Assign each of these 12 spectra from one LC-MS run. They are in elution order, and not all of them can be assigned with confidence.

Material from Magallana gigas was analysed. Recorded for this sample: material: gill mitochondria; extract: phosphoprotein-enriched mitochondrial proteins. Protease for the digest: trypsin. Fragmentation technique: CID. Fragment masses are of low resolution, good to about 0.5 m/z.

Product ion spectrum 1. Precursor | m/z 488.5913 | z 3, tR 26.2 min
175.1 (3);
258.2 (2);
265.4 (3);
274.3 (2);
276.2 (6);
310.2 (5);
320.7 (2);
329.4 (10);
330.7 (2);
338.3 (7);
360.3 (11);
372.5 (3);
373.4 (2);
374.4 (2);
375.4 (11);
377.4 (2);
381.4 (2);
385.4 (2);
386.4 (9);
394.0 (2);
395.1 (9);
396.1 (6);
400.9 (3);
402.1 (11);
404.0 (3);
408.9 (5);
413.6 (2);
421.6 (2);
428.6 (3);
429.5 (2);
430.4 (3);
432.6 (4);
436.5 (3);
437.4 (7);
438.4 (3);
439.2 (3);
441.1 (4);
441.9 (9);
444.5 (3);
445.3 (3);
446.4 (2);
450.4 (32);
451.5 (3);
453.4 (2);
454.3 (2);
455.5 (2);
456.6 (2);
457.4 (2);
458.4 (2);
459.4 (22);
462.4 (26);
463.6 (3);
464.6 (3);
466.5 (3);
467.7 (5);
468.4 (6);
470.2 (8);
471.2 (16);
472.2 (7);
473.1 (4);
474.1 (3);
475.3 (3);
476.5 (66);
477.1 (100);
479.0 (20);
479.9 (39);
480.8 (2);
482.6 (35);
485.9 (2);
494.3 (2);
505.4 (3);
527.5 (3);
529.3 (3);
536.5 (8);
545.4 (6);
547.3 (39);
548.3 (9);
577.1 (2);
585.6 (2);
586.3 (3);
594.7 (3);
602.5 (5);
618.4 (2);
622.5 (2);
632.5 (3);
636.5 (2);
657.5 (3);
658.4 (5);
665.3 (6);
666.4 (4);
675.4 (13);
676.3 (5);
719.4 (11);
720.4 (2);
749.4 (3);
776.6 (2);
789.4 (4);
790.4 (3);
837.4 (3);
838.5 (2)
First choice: LEH(cam)GPPTQATVTR
Assignment confidence: 50%
Competing matches: LE(cam)HGPPTQATVTR (20%)
The fragments leave the site open.
Labelled peaks, assuming the first: 276.2 is y2, 375.4 is y3, 476.5 is y4, 547.3 is y5, 675.4 is y6, 776.6 is y7, 789.4 is b7, 395.1 is b7++, 329.4 is y6-H2O++, 477.1 is y9-H2O++, 386.4 is b7-H2O++, 450.4 is b8-H2O++, 536.5 is b10-H2O++, 459.4 is b8++ or y4-NH3, 482.6 is prec-H2O+++, 548.3 is y5 isotope, 676.3 is y6 isotope

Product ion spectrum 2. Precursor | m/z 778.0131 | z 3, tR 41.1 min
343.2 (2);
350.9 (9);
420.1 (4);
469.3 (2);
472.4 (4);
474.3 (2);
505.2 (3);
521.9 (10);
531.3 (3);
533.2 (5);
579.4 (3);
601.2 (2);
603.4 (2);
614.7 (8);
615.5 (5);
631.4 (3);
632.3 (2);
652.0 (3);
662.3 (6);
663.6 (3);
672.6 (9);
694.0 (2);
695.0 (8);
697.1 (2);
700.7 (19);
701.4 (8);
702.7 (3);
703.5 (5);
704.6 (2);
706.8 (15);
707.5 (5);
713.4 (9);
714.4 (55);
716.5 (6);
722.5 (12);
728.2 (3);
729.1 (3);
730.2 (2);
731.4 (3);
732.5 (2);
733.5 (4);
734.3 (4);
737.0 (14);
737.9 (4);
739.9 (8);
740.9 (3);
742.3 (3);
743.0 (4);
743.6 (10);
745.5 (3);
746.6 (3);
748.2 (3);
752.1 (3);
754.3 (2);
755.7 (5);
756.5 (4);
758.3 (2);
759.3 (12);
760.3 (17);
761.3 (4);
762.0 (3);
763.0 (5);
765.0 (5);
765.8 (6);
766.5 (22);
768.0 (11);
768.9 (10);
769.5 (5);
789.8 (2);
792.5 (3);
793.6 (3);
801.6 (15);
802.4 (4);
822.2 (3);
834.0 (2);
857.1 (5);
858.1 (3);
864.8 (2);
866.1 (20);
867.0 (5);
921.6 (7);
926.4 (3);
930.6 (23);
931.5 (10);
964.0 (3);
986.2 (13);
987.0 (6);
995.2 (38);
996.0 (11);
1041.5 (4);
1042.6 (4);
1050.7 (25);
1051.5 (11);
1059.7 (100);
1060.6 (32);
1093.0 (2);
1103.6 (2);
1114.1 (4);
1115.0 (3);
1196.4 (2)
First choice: NVEEEEEEDADVQDKRPSGR selected as M+1
Assignment confidence: 80%
Competing matches: N(deam)VEEEEEEDADVQDKRPSGR (5%)
The 1 Da shift has two readings: isotope or deamidation.
Labelled peaks, assuming the first: 350.9 is y6++, 1042.6 is y9, 521.9 is y9++, 672.6 is y12++, 737.0 is y13++, 801.6 is y14++, 866.1 is y15++, 930.6 is y16++, 995.2 is y17++, 1059.7 is y18++, 706.8 is y18+++, 343.2 is b3, 601.2 is b5, 695.0 is b12++, 986.2 is y17-H2O++, 713.4 is b6-NH3, 1050.7 is b18++ or y18-H2O++

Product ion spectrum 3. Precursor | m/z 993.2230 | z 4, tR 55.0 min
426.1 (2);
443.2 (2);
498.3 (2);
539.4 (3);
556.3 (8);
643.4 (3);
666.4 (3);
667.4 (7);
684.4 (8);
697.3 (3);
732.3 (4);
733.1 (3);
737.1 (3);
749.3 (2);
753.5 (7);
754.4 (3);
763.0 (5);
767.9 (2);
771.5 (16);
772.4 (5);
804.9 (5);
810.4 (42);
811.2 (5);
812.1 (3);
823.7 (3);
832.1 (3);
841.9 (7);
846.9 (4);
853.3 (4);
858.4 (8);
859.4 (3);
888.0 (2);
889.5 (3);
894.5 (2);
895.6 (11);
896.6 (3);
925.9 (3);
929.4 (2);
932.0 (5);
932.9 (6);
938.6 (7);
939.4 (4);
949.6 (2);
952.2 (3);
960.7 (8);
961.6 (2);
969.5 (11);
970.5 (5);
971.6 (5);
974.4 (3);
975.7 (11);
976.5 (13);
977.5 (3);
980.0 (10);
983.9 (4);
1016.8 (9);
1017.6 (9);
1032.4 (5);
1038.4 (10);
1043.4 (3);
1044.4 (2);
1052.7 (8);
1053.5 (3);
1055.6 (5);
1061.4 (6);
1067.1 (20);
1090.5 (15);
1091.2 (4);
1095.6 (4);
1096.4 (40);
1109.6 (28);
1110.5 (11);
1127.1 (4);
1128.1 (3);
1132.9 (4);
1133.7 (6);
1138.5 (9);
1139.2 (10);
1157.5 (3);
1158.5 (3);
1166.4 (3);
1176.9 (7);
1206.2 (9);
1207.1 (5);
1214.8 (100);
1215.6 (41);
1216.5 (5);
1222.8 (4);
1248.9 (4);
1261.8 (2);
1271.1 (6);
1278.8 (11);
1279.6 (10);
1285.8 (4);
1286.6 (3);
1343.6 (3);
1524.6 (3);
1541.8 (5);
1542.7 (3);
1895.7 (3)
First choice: LNSQLQSSQGN(deam)QQQPINANQQQAGGNVDTMNAAEKEK
Assignment confidence: 20%
Competing matches: LNSQLQSSQGNQQQPINANQQQAGGNVDTMNAAEKEK selected as M+1 (15%); LNSQLQSSQGNQQ(deam)QPINANQQQAGGNVDTMNAAEKEK (10%); LNSQLQSSQ(deam)GNQQQPINANQQQAGGNVDTMNAAEKEK (10%)
Labelled peaks, assuming the first: 1016.8 is y19++, 1052.7 is y20++, 1109.6 is y21++, 1214.8 is y23++, 810.4 is y23+++, 1278.8 is y24++, 895.6 is y25+++, 976.5 is y27+++, 1038.4 is y29+++, 1096.4 is y31+++, 1139.2 is y32+++, 443.2 is b4, 556.3 is b5, 684.4 is b6, 771.5 is b7, 858.4 is b8, 1043.4 is b10, 1158.5 is b11, 969.5 is b18++ or b9-NH3, 859.4 is b8 isotope, 1044.4 is b10 isotope

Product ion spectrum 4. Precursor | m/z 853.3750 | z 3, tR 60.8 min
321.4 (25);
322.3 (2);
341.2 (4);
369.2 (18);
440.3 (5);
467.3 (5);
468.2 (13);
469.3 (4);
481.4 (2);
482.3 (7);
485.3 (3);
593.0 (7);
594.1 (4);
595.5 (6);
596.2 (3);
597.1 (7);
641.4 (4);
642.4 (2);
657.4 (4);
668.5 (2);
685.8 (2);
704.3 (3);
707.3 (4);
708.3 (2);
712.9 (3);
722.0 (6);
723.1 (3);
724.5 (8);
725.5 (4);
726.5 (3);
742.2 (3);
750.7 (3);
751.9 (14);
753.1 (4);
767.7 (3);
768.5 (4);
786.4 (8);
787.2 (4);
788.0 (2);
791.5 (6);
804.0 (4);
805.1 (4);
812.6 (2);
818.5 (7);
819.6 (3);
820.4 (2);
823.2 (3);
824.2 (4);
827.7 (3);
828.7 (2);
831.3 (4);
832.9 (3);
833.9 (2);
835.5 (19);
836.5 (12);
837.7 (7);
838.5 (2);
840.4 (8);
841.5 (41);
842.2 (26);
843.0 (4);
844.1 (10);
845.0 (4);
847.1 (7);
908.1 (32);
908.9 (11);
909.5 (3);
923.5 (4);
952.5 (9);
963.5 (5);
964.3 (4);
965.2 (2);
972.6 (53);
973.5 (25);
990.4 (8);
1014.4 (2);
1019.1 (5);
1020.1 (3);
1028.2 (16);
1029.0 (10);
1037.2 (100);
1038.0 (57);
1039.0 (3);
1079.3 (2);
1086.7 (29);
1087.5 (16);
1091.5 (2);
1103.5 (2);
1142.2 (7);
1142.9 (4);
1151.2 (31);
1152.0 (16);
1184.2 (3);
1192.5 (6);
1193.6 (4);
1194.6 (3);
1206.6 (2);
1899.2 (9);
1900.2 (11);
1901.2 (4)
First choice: Q(deam)QEVEEDQEEEAEEVDGVPGRR
Assignment confidence: 45%
Competing matches: QQEVEEDQ(deam)EEEAEEVDGVPGRR (25%); QQ(deam)EVEEDQEEEAEEVDGVPGRR (20%); QQEVEEDQEEEAEEVDGVPGRR selected as M+1 (5%)
Labelled peaks, assuming the first: 485.3 is y4, 641.4 is y6, 321.4 is y6++, 593.0 is y11++, 657.4 is y12++, 722.0 is y13++, 786.4 is y14++, 908.1 is y16++, 972.6 is y17++, 1037.2 is y18++, 1086.7 is y19++, 1151.2 is y20++, 1192.5 is b21++, 467.3 is y4-H2O, 1028.2 is y18-H2O++, 369.2 is b3-H2O, 468.2 is b4-H2O or y4-NH3, 841.5 is y15-H2O++ or b7-H2O, 842.2 is b7-NH3 or y15-NH3++, 642.4 is y6 isotope

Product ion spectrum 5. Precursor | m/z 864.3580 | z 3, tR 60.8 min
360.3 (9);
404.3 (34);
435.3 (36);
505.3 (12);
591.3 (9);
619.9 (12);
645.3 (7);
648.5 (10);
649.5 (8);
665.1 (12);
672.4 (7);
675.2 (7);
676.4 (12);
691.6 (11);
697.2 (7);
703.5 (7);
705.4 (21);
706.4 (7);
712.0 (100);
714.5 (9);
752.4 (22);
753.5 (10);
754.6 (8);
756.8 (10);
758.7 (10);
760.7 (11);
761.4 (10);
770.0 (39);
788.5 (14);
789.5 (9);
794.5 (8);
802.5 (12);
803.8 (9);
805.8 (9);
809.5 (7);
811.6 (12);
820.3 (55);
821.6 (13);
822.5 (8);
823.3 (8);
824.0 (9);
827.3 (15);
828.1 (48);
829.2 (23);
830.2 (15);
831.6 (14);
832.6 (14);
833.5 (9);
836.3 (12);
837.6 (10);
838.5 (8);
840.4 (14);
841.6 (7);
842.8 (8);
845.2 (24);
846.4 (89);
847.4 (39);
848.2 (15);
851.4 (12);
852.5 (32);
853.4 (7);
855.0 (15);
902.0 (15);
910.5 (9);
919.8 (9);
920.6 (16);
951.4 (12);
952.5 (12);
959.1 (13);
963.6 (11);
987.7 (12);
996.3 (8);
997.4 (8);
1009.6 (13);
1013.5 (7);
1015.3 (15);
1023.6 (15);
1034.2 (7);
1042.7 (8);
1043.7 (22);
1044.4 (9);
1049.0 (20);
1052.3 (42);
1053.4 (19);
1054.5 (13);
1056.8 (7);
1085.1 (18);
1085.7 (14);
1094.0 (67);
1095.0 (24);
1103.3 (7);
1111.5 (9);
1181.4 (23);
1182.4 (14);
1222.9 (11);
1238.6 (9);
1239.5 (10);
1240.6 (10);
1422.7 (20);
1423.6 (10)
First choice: QEEC(cam)QLYC(cam)GAGLEGQDSC(cam)TPC(cam)K selected as M+1
Assignment confidence: 90%
Calculated monoisotopic mass: 2589.0240 Da
Labelled peaks: 404.3 is y3, 505.3 is y4, 752.4 is y6, 1052.3 is y9, 1181.4 is y10, 591.3 is y10++, 676.4 is y12++, 1422.7 is y13, 712.0 is y13++, 820.3 is y15++, 902.0 is y16++, 675.2 is b5, 788.5 is b6, 951.4 is b7, 1111.5 is b8, 1239.5 is b10, 705.4 is b12++, 770.0 is b13++, 963.6 is b17++, 1043.7 is b18++, 1094.0 is b19++, 1013.5 is y18-H2O++, 1085.1 is b19-H2O++, 753.5 is y6 isotope, 789.5 is b6 isotope, 1053.4 is y9 isotope, 1182.4 is y10 isotope, 1423.6 is y13 isotope

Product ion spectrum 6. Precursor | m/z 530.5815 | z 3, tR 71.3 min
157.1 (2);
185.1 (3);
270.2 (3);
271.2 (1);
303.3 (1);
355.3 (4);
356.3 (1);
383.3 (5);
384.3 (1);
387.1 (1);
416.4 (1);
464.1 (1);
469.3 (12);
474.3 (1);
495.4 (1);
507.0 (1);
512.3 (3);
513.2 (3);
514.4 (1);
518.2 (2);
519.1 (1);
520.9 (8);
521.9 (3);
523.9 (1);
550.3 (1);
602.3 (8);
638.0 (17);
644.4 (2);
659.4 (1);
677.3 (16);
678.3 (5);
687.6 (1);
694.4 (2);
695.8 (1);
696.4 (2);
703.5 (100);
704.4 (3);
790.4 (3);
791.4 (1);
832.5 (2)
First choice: AIMAYLHAN(deam)GEDQR
Assignment confidence: 85%
Calculated monoisotopic mass: 1588.7304 Da
Labelled peaks: 790.4 is y7, 520.9 is y9++, 602.3 is y10++, 638.0 is y11++, 703.5 is y12++, 469.3 is y12+++, 185.1 is b2, 694.4 is y12-H2O++, 791.4 is y7 isotope

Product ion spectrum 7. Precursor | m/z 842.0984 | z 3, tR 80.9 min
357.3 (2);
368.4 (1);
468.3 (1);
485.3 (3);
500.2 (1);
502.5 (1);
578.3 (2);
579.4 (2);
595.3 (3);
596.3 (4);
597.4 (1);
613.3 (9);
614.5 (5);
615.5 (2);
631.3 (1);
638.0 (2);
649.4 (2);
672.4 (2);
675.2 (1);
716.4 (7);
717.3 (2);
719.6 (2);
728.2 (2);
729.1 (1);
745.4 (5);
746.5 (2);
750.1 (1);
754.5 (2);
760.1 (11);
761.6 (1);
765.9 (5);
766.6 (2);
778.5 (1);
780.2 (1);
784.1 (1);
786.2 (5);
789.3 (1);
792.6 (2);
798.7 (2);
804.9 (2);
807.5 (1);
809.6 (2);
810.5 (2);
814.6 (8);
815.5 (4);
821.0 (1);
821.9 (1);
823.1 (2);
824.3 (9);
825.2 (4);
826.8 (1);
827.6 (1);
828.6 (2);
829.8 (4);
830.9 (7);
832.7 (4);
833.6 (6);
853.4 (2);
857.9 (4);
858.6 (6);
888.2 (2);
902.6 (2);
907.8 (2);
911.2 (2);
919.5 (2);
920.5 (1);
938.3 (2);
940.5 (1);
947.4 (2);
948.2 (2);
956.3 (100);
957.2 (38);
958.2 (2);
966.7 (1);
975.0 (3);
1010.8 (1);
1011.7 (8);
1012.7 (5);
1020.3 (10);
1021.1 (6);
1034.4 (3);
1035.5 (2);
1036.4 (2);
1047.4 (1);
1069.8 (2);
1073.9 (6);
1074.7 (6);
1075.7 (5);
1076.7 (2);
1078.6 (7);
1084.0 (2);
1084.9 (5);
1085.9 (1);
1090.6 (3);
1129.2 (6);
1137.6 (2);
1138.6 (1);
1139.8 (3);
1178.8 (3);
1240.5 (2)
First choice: LDQQQPVSGNIDVLKEQAEQQR selected as M+1
Assignment confidence: 95%
Calculated monoisotopic mass: 2522.2725 Da
Labelled peaks: 814.6 is y14++, 857.9 is y15++, 956.3 is y17++, 1020.3 is y18++, 1084.0 is y19++, 357.3 is b3, 485.3 is b4, 595.3 is b5-H2O, 596.3 is b5-NH3, 613.3 is b5 or y5-H2O, 760.1 is y20-H2O+++ or y20-NH3+++, 597.4 is b5-NH3 isotope

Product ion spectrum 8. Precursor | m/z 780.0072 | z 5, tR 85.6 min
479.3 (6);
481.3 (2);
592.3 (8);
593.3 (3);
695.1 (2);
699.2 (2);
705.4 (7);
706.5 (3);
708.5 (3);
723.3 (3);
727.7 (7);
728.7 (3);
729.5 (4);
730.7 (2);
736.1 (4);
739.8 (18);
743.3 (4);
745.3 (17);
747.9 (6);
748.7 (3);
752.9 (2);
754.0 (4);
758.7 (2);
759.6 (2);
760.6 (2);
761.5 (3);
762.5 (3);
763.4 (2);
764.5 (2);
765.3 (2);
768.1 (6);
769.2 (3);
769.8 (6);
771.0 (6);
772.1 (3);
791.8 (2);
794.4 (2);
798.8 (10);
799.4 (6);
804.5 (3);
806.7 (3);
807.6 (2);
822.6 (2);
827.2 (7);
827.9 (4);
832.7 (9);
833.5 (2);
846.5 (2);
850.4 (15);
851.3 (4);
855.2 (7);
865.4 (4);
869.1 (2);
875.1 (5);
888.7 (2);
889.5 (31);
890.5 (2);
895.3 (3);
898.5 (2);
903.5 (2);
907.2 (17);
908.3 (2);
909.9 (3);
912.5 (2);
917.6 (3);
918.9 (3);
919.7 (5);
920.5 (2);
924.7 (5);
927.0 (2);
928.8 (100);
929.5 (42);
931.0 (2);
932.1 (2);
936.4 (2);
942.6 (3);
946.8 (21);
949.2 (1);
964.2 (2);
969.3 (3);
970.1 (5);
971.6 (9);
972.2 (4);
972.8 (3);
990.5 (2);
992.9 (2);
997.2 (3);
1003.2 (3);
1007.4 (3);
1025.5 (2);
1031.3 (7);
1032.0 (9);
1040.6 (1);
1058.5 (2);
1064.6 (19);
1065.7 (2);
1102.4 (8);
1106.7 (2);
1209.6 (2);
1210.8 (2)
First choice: LASAGVAGEVKPLVGKPGETVVHEAHEQNADVILC(cam)GSR selected as M+1
Assignment confidence: 50%
Competing matches: LASAGVAGEVKPLVGKPGETVVHEAHEQN(deam)ADVILC(cam)GSR (25%); LASAGVAGEVKPLVGKPGETVVHEAHEQ(deam)NADVILC(cam)GSR (10%)
Labelled peaks, assuming the first: 479.3 is y4, 592.3 is y5, 705.4 is y6, 804.5 is y7, 990.5 is y9, 850.4 is y15++, 971.6 is y27+++, 739.8 is b16++, 1064.6 is b32+++, 1102.4 is b33+++, 593.3 is y5 isotope, 706.5 is y6 isotope

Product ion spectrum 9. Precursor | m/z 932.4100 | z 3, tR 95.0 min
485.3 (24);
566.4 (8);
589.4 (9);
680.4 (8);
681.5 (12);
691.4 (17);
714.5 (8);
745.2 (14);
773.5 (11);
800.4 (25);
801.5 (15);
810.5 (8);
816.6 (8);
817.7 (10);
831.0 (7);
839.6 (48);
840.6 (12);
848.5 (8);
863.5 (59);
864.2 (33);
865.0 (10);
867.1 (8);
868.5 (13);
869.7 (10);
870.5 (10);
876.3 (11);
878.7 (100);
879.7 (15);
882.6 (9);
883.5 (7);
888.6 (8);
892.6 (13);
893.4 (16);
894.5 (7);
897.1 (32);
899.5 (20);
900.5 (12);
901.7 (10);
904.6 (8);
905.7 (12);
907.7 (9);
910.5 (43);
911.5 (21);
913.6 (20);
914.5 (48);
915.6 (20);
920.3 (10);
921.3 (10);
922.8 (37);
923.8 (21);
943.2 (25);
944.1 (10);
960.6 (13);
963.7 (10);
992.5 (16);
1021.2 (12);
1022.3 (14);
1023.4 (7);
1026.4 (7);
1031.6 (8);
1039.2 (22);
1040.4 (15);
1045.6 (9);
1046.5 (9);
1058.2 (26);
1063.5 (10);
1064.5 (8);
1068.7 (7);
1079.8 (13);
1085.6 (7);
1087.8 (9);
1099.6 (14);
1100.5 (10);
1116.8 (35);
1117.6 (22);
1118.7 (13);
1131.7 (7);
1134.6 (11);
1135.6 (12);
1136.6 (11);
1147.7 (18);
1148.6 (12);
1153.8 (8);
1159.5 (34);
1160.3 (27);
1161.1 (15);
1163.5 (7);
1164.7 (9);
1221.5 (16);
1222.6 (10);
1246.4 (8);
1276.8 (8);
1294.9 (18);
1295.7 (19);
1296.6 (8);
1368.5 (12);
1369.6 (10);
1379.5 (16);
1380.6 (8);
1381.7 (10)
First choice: NTSDYVMVEPN(deam)YPSSSSYAINNGER
Assignment confidence: 30%
Competing matches: N(deam)TSDYVMVEPNYPSSSSYAINNGER (25%); NTSDYVMVEPNYPSSSSYAINNGER selected as M+1 (20%)
Labelled peaks, assuming the first: 589.4 is y5, 773.5 is y7, 1381.7 is y13, 691.4 is y13++, 878.7 is y16++, 680.4 is b6, 910.5 is b8, 911.5 is b8 isotope

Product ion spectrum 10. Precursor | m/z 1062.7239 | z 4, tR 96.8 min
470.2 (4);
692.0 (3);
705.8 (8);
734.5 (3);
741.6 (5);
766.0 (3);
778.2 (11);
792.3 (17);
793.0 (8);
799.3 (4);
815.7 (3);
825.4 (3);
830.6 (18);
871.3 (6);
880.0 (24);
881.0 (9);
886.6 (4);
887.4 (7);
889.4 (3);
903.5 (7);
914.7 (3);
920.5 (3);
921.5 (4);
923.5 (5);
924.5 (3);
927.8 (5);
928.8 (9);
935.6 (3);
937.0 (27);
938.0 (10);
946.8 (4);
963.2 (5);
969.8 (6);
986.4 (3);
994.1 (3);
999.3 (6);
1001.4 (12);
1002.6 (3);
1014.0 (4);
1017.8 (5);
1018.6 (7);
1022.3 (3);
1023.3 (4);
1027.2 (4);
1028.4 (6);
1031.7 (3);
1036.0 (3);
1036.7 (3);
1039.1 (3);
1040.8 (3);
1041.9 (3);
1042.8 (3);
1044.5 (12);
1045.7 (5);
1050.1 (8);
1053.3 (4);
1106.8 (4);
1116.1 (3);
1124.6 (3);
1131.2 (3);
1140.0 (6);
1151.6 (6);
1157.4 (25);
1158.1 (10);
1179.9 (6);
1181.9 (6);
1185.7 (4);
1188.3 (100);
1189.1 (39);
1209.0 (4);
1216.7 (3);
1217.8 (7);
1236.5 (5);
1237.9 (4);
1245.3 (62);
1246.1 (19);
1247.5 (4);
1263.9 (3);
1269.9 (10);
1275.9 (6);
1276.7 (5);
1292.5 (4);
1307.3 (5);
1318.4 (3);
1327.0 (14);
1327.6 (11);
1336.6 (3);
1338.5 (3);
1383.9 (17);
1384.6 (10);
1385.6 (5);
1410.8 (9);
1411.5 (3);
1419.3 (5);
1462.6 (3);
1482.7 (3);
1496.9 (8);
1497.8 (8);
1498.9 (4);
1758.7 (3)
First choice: GHVEPEEPQEDYANYNPDQNEEESSVNKN(deam)GLSIADSLK selected as M+1
Assignment confidence: 80%
Labelled peaks: 903.5 is y9, 1018.6 is y10, 1188.3 is y22++, 792.3 is y22+++, 1245.3 is y23++, 830.6 is y23+++, 1327.0 is y24++, 1383.9 is y25++, 1419.3 is y26++, 1157.4 is y31+++, 778.2 is b7, 1247.5 is b11, 705.8 is b12++, 1758.7 is b15, 880.0 is b15++, 937.0 is b16++, 1269.9 is y34-H2O+++ or y34-NH3+++

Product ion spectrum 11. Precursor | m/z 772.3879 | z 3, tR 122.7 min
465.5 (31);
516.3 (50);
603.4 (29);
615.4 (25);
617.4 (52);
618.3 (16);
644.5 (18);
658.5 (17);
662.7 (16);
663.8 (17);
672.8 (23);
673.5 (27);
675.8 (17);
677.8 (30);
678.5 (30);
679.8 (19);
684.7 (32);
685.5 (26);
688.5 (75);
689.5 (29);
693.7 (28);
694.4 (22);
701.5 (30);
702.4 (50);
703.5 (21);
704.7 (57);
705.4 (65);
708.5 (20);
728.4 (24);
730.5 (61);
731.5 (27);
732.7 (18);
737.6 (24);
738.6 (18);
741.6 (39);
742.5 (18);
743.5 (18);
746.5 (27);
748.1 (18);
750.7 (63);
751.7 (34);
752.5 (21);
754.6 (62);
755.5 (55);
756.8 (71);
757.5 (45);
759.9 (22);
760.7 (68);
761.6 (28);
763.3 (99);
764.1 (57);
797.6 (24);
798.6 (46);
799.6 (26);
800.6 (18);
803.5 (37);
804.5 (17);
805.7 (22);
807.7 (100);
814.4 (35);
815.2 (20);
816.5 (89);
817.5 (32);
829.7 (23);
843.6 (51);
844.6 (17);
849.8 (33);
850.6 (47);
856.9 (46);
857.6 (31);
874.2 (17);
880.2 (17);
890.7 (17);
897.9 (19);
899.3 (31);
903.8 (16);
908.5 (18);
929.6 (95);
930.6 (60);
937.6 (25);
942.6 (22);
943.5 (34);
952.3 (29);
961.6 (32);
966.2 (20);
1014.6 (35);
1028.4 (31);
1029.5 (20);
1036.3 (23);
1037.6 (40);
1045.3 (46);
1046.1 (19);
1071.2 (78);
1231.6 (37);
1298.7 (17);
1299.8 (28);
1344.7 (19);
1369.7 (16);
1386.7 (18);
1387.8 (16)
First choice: GVDLAM(ox)VTGTGPN(deam)GVIQADDVLR
Assignment confidence: 85%
Calculated monoisotopic mass: 2314.1475 Da
Labelled peaks: 617.4 is y5, 688.5 is y6, 816.5 is y7, 929.6 is y8, 728.4 is y14++, 807.7 is y16++, 856.9 is y17++, 966.2 is y19++, 603.4 is b6, 702.4 is b7, 803.5 is b8, 961.6 is b10, 644.5 is b14++, 1386.7 is b15, 750.7 is b16++, 814.4 is b17++, 1014.6 is b21++, 1071.2 is b22++, 943.5 is b10-H2O, 741.6 is b16-H2O++, 618.3 is y5 isotope, 689.5 is y6 isotope, 703.5 is b7 isotope, 804.5 is b8 isotope, 817.5 is y7 isotope, 1387.8 is b15 isotope

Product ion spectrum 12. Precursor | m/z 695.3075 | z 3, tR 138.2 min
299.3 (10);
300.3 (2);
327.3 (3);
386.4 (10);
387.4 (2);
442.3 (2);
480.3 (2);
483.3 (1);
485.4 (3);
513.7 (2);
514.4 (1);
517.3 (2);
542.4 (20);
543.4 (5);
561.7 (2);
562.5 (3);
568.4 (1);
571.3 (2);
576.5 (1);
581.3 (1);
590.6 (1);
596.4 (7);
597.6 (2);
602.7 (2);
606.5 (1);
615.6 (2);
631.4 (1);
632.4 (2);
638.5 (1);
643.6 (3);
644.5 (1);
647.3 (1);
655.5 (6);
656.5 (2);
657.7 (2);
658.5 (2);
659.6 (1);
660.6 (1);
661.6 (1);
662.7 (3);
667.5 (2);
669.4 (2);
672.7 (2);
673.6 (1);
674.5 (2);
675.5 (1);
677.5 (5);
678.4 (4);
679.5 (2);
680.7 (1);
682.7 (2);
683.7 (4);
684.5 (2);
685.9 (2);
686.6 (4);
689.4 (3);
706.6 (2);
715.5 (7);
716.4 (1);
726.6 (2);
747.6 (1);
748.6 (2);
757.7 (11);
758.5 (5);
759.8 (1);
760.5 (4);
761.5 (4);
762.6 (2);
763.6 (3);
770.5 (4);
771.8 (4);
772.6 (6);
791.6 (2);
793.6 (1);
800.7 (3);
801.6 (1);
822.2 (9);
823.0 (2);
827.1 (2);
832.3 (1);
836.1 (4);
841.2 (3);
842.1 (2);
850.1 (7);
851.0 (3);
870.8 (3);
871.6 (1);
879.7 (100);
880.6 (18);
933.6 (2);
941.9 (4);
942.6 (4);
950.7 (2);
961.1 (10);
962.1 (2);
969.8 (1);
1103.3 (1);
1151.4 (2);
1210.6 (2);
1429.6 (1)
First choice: YYDEMNELAYDLGVPNR with a sodium ion in place of a proton (+21.982 Da) (unlocalised)
Assignment confidence: 90%
Labelled peaks: 386.4 is y3, 485.4 is y4, 542.4 is y5, 655.5 is y6, 770.5 is y7, 933.6 is y8, 757.7 is y13++, 822.2 is y14++, 879.7 is y15++, 961.1 is y16++, 327.3 is b2, 715.5 is b11++, 800.7 is b13++, 850.1 is b14++, 299.3 is a2, 387.4 is y3 isotope, 543.4 is y5 isotope, 656.5 is y6 isotope